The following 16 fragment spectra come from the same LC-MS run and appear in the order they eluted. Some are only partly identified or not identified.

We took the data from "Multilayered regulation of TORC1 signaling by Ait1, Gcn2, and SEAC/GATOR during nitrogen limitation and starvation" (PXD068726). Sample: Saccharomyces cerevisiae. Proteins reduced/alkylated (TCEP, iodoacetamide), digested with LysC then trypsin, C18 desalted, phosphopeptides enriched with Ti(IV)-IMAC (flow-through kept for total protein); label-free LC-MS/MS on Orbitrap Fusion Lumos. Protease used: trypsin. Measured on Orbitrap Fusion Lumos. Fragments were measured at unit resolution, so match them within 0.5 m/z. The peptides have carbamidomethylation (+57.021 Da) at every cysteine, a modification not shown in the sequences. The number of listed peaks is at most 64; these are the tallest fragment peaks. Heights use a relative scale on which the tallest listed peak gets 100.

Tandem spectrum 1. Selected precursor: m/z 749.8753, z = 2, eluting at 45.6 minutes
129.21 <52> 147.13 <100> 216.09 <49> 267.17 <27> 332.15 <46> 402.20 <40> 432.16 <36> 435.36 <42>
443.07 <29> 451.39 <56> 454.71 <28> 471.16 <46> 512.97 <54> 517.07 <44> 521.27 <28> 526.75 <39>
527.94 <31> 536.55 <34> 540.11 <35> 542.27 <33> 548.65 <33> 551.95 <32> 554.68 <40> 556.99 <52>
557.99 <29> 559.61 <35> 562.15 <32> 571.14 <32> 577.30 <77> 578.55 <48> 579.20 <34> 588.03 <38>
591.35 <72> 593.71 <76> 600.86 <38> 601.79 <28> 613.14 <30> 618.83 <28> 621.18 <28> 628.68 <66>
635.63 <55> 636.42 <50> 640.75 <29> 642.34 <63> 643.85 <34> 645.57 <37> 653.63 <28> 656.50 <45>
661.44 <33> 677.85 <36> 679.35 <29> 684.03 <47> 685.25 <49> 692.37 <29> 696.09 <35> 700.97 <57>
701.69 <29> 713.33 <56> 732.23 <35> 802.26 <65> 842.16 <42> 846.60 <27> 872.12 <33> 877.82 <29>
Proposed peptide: SKQDAS[+79.9663]PKPYAVK - high or S[+79.9663]KQDASPKPYAVK - very low
The peaks do not settle the modification site.
Neutral mass: 1497.736 Da
Ions assigned (first sequence):
y1 147.13
y5 577.30
y7 802.26
y11++ 642.34
precursor-H3PO4++ 700.97
b2 216.09
b11-H3PO4++ or y10++ 578.55
b6-H2O 679.35

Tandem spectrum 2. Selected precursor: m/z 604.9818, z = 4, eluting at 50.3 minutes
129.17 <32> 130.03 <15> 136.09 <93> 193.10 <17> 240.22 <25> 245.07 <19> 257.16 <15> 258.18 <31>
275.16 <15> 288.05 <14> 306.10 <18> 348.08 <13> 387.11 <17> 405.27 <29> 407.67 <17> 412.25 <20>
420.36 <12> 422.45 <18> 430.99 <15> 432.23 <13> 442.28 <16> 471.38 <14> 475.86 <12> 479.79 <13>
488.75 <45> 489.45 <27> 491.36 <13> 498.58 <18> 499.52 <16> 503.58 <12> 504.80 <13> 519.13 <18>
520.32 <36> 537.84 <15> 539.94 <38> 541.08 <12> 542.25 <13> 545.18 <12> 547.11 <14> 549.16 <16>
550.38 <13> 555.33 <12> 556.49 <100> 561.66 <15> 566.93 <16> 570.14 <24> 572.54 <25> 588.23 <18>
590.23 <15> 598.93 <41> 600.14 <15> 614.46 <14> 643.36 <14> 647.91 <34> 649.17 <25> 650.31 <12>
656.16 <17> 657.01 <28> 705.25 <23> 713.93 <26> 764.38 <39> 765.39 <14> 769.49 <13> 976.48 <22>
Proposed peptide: KEFDEDEDDGYDS[+79.9663]NEHHQK - very high
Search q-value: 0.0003
Neutral mass: 2415.898 Da
Ions assigned:
immonium Y 136.09
y8-H3PO4++ 488.75
y10-H3PO4++ 598.93
b6 764.38
b4 520.32
y10++ 647.91
y1-H2O 129.17
b2 258.18
b3 405.27
y12-H3PO4++ 713.93
b2-H2O 240.22
y11++ 705.25
y8-H3PO4 976.48
y3 412.25
y8++ 537.84
y2-H2O 257.16
y2 or y4++ 275.16
b6 M+1 765.39
b8++ 504.80

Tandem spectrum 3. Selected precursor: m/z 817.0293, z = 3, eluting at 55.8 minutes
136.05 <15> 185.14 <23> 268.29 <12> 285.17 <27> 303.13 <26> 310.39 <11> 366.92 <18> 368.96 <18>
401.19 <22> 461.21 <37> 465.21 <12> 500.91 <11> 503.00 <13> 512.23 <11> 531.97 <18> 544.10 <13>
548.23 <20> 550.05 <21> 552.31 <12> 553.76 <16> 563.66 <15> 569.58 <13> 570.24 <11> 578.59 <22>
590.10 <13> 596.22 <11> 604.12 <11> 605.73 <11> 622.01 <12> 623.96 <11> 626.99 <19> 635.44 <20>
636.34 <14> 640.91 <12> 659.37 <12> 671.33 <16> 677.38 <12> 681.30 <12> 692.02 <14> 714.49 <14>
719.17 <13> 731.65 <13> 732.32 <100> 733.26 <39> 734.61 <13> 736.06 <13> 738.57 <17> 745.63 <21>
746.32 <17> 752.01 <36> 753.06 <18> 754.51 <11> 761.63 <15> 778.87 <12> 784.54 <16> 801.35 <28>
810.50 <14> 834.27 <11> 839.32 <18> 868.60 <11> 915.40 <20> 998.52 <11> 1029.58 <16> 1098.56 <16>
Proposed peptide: KRPTSPSISGSGS[+79.9663]GGNS[+79.9663]PSSSAGAR - very low or KRPTSPS[+79.9663]ISGSGSGGNS[+79.9663]PSSSAGAR - very low or KRPTSPSIS[+79.9663]GSGSGGNS[+79.9663]PSSSAGAR - very low or KRPTSPSISGS[+79.9663]GSGGNS[+79.9663]PSSSAGAR - very low
The peaks do not settle the modification site.
Neutral mass: 2448.066 Da
Ions assigned (first sequence):
y8 732.32
y8 M+1 733.26
y5 461.21
y9-H3PO4 801.35
b2 or y3-H2O 285.17
y3 303.13
b12++ 578.59
b11++ 550.05
y10-H3PO4 915.40
y6 548.23
precursor-H3PO4+++ 784.54
b11 1098.56
b17-H3PO4++ 810.50
b4-H2O 465.21
b14-H2O++ 681.30
b5-H2O 552.31
b7 754.51
b5 570.24

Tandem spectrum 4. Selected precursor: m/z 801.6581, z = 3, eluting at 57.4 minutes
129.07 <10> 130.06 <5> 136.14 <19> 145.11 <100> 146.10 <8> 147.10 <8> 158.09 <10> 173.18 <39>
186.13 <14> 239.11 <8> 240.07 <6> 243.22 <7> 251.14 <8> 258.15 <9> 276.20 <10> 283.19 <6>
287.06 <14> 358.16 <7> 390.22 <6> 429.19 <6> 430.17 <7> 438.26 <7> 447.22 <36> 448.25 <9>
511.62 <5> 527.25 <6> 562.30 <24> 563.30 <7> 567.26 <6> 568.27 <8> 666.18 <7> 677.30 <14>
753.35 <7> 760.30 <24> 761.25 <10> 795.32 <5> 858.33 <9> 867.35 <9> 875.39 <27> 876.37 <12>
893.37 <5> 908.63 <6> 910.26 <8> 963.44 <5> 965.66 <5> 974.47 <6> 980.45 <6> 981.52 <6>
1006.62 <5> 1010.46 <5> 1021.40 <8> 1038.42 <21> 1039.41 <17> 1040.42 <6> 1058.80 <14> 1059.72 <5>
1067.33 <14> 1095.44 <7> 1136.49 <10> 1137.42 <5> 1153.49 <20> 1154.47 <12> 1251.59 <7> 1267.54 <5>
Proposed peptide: TANANQTHSNIDYDT[+79.9663]DDGNEK - very high
Neutral mass: 2401.952 Da
Ions assigned:
a2 145.11
b2 173.18
y4 447.22
y8-H3PO4 875.39
y7-H3PO4 760.30
y5 562.30
y9-H3PO4 1038.42
y10-H3PO4 1153.49
immonium Y 136.14
y18++ 1058.80
y6 677.30
b3 287.06
y8-H3PO4 M+1 876.37
y10-H3PO4 M+1 1154.47
y9 1136.49
y7-H3PO4 M+1 761.25
y1-H2O 129.07
y2 276.20
y7 858.33
y2-H2O 258.15
y4 M+1 448.25
y8-H3PO4++ 438.26
y5 M+1 563.30
b4 358.16
y4-H2O 429.19
y17-H3PO4++ 974.47
y3 390.22
y9 M+1 1137.42
b12 1267.54
y15-H2O++ 893.37

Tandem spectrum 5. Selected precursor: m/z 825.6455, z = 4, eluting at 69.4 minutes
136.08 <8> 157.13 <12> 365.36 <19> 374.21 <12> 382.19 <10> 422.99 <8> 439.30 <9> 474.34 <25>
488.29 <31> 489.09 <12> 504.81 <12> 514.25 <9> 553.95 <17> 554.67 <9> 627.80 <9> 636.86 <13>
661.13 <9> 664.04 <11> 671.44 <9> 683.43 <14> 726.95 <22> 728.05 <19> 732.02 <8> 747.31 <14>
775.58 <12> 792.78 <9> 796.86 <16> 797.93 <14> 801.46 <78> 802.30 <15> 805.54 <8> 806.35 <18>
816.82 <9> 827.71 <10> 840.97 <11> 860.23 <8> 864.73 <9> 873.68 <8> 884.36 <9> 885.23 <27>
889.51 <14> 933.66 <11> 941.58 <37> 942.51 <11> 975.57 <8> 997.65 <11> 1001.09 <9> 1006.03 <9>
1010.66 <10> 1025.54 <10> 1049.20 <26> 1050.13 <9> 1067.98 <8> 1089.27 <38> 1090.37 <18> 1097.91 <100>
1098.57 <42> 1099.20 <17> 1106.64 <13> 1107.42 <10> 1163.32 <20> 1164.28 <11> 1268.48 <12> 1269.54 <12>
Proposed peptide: RRS[+79.9663]PSTPIMPSQNSNNSSSTSAIRPNNYR - moderate or RRSPST[+79.9663]PIMPSQNSNNSSSTSAIRPNNYR - very low or RRSPS[+79.9663]TPIMPSQNSNNSSSTSAIRPNNYR - very low
The peaks do not settle the modification site.
Neutral mass: 3298.553 Da
Ions assigned (first sequence):
y20++ 1097.91
precursor-H3PO4++++ 801.46
y17++ 941.58
b8++ 488.29
y19++ 1049.20
y13++ 726.95
y21++ 1163.32
y12++ 683.43
b6-H2O 747.31
b9 1106.64
y1-H2O or b2++ 157.13
b9-H3PO4++ 504.81
y23++ 1268.48
y15++ 840.97
b3-H3PO4 382.19
b8-H3PO4++ 439.30
b12-H3PO4++ 661.13
y16++ 884.36
b8 975.57
immonium Y 136.08

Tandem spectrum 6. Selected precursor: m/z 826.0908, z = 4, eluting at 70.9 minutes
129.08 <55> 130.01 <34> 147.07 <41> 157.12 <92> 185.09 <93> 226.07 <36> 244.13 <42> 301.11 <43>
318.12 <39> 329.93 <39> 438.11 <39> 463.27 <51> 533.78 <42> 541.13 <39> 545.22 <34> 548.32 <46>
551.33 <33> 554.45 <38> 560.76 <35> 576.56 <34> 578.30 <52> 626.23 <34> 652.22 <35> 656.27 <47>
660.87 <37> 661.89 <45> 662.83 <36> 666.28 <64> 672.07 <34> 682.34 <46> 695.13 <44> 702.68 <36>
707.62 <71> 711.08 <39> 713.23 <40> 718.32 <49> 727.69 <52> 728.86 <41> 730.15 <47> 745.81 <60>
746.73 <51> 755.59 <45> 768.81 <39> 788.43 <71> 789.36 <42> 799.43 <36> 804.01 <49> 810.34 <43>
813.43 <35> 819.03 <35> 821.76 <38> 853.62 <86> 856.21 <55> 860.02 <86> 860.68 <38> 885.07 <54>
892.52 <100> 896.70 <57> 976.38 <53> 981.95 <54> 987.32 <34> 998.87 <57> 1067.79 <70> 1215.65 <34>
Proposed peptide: LADQT[+79.9663]PHDDNSENCPNRSGGST[+79.9663]PLDSQTK - very low or LADQT[+79.9663]PHDDNSENCPNRS[+79.9663]GGSTPLDSQTK - very low or LADQT[+79.9663]PHDDNS[+79.9663]ENCPNRSGGSTPLDSQTK - very low or LADQT[+79.9663]PHDDNSENCPNRSGGS[+79.9663]TPLDSQTK - very low
The peaks do not settle the modification site.
Neutral mass: 3300.334 Da
Ions assigned (first sequence):
b2 185.09
a2 157.12
y7 788.43
y1-H2O 129.08
y5 578.30
y4 463.27
y7 M+1 789.36
y1 147.07
precursor-H2O++++ 821.76

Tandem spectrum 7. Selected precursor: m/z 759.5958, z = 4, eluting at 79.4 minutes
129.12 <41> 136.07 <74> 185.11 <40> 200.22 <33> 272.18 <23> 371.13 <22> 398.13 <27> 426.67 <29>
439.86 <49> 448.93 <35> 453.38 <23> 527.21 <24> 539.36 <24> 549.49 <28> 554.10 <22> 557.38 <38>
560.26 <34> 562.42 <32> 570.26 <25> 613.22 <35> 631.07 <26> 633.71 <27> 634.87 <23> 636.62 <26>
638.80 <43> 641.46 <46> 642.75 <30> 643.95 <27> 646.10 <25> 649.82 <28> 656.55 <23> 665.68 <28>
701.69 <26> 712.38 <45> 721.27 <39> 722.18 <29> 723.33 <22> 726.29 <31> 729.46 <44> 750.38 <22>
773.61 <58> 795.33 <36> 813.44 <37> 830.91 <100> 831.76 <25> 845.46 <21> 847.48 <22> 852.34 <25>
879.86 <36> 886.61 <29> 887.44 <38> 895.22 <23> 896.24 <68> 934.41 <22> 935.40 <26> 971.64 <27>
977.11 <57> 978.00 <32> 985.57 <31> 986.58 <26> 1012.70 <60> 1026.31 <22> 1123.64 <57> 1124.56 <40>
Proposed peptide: KGLAEAAATTAYEDSES[+79.9663]HPQIEEQSHR - moderate or KGLAEAAATTAYEDS[+79.9663]ESHPQIEEQSHR - very low
The peaks do not settle the modification site.
Neutral mass: 3034.354 Da
Ions assigned (first sequence):
immonium Y 136.07
y17-H3PO4++ 1012.70
y13-H3PO4++ 773.61
y9 1123.64
y16-H3PO4++ 977.11
b7 641.46
b8 712.38
y9 M+1 1124.56
b9 813.44
y14++ or b24+++ 879.86
y3++ 200.22
y9++ 562.42
b11 985.57
a10 886.61
y10++ or b13-NH3++ 631.07
b6 570.26
y4 527.21
y5 656.55
y16++ or y8 1026.31

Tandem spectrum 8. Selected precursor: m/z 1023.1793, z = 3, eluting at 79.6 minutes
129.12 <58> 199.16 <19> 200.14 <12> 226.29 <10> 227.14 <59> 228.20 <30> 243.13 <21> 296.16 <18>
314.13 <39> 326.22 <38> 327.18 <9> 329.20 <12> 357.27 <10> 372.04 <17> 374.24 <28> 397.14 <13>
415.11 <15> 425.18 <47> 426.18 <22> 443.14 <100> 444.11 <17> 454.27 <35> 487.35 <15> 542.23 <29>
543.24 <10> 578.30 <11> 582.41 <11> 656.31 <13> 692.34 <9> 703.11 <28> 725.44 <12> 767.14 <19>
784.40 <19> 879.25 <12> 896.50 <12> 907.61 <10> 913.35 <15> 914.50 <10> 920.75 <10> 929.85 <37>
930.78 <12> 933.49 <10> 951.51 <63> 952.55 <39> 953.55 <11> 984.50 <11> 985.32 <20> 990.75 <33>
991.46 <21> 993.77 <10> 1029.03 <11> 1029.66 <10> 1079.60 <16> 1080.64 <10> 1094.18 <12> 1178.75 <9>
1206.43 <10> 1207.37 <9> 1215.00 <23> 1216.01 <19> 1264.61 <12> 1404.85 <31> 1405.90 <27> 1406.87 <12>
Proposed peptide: [+42.0106]-SDS[+79.9663]EVNQEAKPEVKPEVKPETHINLK - low or [+42.0106]-S[+79.9663]DSEVNQEAKPEVKPEVKPETHINLK - low
The peaks do not settle the modification site.
Neutral mass: 3066.516 Da
Ions assigned (first sequence):
b4-H3PO4 443.14
y8 951.51
b2-H2O 227.14
y1-H2O 129.12
b3-H3PO4 314.13
y8 M+1 952.55
y16++ 929.85
precursor-H3PO4+++ 990.75
y12 or b24++ 1404.85
b5-H3PO4 542.23
y3 374.24
y12++ 703.11
y21++ 1215.00
y2-NH3 243.13
b7-H3PO4 784.40
y13++ 767.14
b4-H3PO4 M+1 444.11
y9 1079.60
y4 487.35
b8-H3PO4 913.35
b6-H3PO4 656.31
y22++ 1264.61
b16-H3PO4++ 896.50
y6 725.44
b9-H3PO4 or y17-H2O++ 984.50
y18++ 1029.03
y9 M+1 1080.64
y3-NH3 357.27
b8-H3PO4 M+1 914.50
b5-H3PO4 M+1 543.24
y17++ 993.77
y8-H2O 933.49
y16-H2O++ 920.75
y10 1178.75

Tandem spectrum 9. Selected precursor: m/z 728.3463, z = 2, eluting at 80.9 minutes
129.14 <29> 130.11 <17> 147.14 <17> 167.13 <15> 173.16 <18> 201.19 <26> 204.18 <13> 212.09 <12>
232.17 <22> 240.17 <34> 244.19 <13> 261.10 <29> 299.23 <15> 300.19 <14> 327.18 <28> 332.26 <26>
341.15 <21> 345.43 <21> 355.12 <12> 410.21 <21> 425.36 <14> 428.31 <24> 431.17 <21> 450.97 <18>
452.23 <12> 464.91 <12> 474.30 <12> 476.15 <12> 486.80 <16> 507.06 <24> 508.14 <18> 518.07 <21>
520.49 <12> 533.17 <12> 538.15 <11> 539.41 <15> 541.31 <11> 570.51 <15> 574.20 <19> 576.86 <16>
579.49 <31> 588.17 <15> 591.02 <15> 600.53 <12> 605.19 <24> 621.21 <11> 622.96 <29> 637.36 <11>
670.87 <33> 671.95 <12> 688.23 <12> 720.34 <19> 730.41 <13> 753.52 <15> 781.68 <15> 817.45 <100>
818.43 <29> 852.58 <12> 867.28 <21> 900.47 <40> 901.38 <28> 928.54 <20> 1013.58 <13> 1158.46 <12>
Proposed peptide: IS[+79.9663]GSLTPDSSVAGGK - very low or ISGS[+79.9663]LTPDSSVAGGK - very low or ISGSLT[+79.9663]PDSSVAGGK - very low
The peaks do not settle the modification site.
Neutral mass: 1454.678 Da
Ions assigned (first sequence):
y9 817.45
b3-H3PO4 240.17
y13-H2O++ 579.49
y3 261.10
y1-H2O 129.14
y9 M+1 818.43
b4-H3PO4 327.18
y4 332.26
y7 605.19
y5 431.17
y6 518.07
y8 720.34
y1 147.14
y7-NH3 or y13++ 588.17
y2 204.18
b6-H3PO4 541.31
b5 538.15
b6-H2O 621.21

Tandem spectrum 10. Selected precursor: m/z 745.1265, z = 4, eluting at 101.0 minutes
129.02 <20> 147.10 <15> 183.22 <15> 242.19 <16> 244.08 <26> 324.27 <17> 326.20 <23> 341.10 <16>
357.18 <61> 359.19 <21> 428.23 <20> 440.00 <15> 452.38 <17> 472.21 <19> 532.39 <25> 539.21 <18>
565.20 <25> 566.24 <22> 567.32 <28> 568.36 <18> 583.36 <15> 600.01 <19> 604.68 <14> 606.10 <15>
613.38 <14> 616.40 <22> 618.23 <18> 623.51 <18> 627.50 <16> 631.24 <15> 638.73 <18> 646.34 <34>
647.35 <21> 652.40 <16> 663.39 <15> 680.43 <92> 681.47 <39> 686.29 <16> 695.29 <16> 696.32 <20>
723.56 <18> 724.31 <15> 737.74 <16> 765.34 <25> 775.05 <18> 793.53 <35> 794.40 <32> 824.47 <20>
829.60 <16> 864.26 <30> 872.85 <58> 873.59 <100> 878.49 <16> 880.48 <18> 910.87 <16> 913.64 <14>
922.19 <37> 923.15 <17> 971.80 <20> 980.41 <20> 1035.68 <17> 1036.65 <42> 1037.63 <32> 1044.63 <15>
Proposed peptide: KIDPIIIQDVPTTGHEDELTVHS[+79.9663]PDK - moderate or KIDPIIIQDVPTTGHEDELT[+79.9663]VHSPDK - very low
The peaks do not settle the modification site.
Neutral mass: 2976.477 Da
Ions assigned (first sequence):
y15++ 873.59
b6 680.43
b3 357.18
b9 1036.65
b6 M+1 681.47
y16++ 922.19
b7 793.53
b9 M+1 1037.63
b5 567.32
y2-H2O 244.08
y7-H3PO4 765.34
y5-H3PO4 565.20
y3 359.19
y4-H3PO4 428.23
y15-H3PO4++ 824.47
y8-H3PO4 878.49
b2 242.19
a6 652.40
b6-NH3 or y5 663.39
y1 147.10

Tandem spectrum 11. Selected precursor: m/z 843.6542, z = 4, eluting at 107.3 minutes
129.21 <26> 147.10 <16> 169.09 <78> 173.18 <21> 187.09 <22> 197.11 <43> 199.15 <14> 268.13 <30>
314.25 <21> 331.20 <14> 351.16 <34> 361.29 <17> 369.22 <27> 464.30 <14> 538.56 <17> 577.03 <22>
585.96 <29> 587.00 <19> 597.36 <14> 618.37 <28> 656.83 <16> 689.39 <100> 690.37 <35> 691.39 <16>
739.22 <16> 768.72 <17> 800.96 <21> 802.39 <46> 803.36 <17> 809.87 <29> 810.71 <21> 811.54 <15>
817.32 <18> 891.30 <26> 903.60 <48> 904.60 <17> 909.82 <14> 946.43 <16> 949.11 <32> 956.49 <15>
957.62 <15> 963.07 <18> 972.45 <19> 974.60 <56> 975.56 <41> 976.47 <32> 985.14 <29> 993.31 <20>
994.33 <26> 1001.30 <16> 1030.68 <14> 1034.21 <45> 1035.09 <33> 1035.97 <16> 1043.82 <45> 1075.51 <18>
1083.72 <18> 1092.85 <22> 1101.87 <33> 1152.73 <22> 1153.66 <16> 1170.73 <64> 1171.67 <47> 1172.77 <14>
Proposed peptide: KKGSGEDDEEETETT[+79.9663]PTSTVPVATIAQETLK - low or KKGSGEDDEEET[+79.9663]ETTPTSTVPVATIAQETLK - very low or KKGSGEDDEEETET[+79.9663]TPTSTVPVATIAQETLK - very low or KKGSGEDDEEETETTPTS[+79.9663]TVPVATIAQETLK - very low
The peaks do not settle the modification site.
Neutral mass: 3370.588 Da
Ions assigned (first sequence):
y6 689.39
y11 1170.73
y9 974.60
y8 903.60
y11 M+1 1171.67
y7 802.39
y19++ 1034.21
y9 M+1 975.56
y6 M+1 690.37
b20++ 1101.87
b17-H2O++ 949.11
b15-H3PO4++ 809.87
y19-H3PO4++ 985.14
y11++ 585.96
y5 618.37
b2++ or y1-H2O 129.21
y11-H2O 1152.73
b3 314.25
b10 1075.51
b8 817.32
y7 M+1 803.36
y8 M+1 904.60
y3 361.29
y1 147.10
b9 946.43
b18++ 1001.30

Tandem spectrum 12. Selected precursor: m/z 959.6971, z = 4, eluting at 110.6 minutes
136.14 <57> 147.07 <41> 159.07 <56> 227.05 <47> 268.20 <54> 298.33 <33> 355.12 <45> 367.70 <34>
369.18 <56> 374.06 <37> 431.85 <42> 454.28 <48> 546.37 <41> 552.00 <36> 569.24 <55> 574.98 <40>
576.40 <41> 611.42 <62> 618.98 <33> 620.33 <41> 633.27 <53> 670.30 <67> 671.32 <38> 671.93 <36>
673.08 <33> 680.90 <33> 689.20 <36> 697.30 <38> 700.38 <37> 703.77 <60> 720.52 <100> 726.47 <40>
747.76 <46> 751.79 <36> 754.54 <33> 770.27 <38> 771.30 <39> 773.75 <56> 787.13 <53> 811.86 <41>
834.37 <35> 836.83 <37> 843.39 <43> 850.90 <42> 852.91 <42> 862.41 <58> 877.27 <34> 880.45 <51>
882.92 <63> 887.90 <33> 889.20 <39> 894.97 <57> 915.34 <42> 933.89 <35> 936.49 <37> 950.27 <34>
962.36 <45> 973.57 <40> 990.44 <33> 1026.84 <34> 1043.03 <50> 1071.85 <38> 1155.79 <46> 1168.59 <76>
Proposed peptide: RPLSDTPISSNWNSPGITEENTPSDS[+79.9663]PENSATNLK - moderate or RPLSDTPISSNWNSPGITEENTPS[+79.9663]DSPENSATNLK - very low or RPLSDTPISSNWNSPGITEENT[+79.9663]PSDSPENSATNLK - very low
The peaks do not settle the modification site.
Neutral mass: 3834.759 Da
Ions assigned (first sequence):
b11 1168.59
b6 670.30
immonium W 159.07
b5 569.24
y6 633.27
b8 880.45
b4 454.28
b18++ 962.36
y1 147.07
y5 546.37
y9 973.57
b6 M+1 671.32
y3 374.06

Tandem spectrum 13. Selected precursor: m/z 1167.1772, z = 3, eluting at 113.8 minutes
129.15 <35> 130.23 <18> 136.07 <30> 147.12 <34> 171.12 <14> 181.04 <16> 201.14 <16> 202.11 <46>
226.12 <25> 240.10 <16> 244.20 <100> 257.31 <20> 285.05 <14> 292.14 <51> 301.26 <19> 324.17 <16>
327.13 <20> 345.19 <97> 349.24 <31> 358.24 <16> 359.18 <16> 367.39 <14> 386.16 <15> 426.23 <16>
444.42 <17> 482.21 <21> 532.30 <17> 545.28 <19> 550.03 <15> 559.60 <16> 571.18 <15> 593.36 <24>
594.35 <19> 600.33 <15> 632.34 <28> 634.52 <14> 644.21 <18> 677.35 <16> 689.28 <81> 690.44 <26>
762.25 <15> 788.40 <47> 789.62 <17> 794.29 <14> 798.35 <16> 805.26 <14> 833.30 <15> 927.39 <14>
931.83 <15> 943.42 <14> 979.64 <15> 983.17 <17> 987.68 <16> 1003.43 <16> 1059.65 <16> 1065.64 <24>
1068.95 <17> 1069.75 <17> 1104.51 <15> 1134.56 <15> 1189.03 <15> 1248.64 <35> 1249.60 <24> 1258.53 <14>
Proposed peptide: YQLSNANSTMVENDENDDINS[+79.9663]NYVGSTVTPK - low or YQLSNANS[+79.9663]TMVENDENDDINSNYVGSTVTPK - very low or YQLSNANST[+79.9663]MVENDENDDINSNYVGSTVTPK - very low
The peaks do not settle the modification site.
Neutral mass: 3498.510 Da
Ions assigned (first sequence):
y2 244.20
y3 345.19
y7 689.28
b2 292.14
y8 788.40
y12-H3PO4 1248.64
y1-H2O 129.15
y1 147.12
immonium Y 136.07
y6 632.34
y7 M+1 690.44
y2-H2O 226.12
y10 1065.64
y12-H3PO4 M+1 1249.60
y5 545.28
y4-H2O 426.23
b6 677.35

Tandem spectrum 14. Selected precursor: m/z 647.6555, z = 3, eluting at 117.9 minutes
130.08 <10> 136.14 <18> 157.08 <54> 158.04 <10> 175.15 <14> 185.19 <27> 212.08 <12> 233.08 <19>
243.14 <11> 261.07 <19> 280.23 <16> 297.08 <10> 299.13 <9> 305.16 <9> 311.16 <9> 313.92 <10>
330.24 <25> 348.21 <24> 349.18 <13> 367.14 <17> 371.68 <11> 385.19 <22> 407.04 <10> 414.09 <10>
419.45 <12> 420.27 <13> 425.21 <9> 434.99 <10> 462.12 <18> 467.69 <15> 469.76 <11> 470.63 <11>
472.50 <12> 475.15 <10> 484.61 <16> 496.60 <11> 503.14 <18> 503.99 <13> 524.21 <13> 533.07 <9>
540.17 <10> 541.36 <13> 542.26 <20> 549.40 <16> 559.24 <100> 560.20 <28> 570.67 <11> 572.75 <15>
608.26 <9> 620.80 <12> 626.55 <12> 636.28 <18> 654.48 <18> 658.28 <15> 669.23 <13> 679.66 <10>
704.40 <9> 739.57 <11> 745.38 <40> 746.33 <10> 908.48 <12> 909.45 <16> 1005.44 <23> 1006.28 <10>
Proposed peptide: AIPS[+79.9663]LSSSIPYSVPNSNK - low or AIPSLS[+79.9663]SSIPYSVPNSNK - very low or AIPSLSSS[+79.9663]IPYSVPNSNK - very low or AIPSLSS[+79.9663]SIPYSVPNSNK - very low
The peaks do not settle the modification site.
Neutral mass: 1939.945 Da
Ions assigned (first sequence):
y5 559.24
a2 157.08
y7 745.38
y5 M+1 560.20
y3 348.21
y9 1005.44
y5-NH3 542.26
y2 261.07
y4 462.12
y9++ 503.14
immonium Y 136.14
y6 658.28
y8 908.48
y2-H2O 243.14
y9 M+1 1006.28
y1-NH3 130.08
y7 M+1 746.33

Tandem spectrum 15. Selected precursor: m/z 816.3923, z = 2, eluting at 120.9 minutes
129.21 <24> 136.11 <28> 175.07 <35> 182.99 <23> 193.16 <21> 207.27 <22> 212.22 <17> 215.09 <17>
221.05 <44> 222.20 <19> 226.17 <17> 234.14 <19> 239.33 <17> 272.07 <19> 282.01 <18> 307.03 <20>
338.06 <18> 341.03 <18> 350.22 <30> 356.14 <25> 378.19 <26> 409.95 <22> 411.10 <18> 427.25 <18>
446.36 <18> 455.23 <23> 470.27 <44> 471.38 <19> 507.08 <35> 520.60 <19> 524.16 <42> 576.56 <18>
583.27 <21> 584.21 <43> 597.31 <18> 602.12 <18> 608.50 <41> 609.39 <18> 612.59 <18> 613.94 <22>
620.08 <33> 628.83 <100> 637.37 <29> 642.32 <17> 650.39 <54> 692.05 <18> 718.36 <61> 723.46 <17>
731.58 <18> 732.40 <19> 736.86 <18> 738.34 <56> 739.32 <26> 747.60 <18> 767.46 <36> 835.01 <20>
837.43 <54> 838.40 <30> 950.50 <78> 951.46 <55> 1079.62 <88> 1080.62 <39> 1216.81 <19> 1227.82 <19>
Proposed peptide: AYT[+79.9663]HEIVTLWYR - very high
Neutral mass: 1630.770 Da
Ions assigned:
y8 1079.62
y7 950.50
y5 738.34
y7 M+1 951.46
y10-H3PO4++ 650.39
y6 837.43
b5-H3PO4 584.21
y3 524.16
y8 M+1 1080.62
precursor-H3PO4++ 767.46
y1 175.07
y6 M+1 838.40
y4 637.37
immonium Y 136.11
y5 M+1 739.32
b4-H3PO4 455.23
y2 338.06

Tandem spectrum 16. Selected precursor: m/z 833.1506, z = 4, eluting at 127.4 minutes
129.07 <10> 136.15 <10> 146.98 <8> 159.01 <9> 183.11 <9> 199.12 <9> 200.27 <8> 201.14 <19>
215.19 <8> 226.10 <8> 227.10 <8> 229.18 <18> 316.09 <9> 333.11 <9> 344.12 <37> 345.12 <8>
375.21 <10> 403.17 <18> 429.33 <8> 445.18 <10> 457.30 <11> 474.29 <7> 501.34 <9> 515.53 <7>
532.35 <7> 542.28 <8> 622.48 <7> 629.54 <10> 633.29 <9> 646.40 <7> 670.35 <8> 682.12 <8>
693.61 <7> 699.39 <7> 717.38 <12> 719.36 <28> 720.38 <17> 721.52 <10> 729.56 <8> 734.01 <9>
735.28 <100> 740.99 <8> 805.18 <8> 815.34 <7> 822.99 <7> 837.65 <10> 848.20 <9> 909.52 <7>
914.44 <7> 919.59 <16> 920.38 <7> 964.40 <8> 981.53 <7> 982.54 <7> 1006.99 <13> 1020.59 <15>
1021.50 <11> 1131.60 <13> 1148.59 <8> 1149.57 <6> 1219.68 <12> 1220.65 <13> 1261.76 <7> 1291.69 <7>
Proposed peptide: IDDLLDWDGPKS[+79.9663]DTDTTAAAQTSLPFAEKK - very low or IDDLLDWDGPKSDTDTT[+79.9663]AAAQTSLPFAEKK - very low or IDDLLDWDGPKSDTDT[+79.9663]TAAAQTSLPFAEKK - very low or IDDLLDWDGPKSDT[+79.9663]DTTAAAQTSLPFAEKK - very low
The peaks do not settle the modification site.
Neutral mass: 3328.573 Da
Ions assigned (first sequence):
b3 344.12
y6 719.36
a2 201.14
b2 229.18
y6 M+1 720.38
y8 919.59
y9 1020.59
y10-NH3 1131.60
b19-H3PO4++ 1006.99
y11 1219.68
b4 or y4-H2O 457.30
y9 M+1 1021.50
y1-H2O 129.07
immonium W 159.01
a3 316.09
y10 1148.59
y1 146.98
a5 542.28
y5 622.48
y10 M+1 1149.57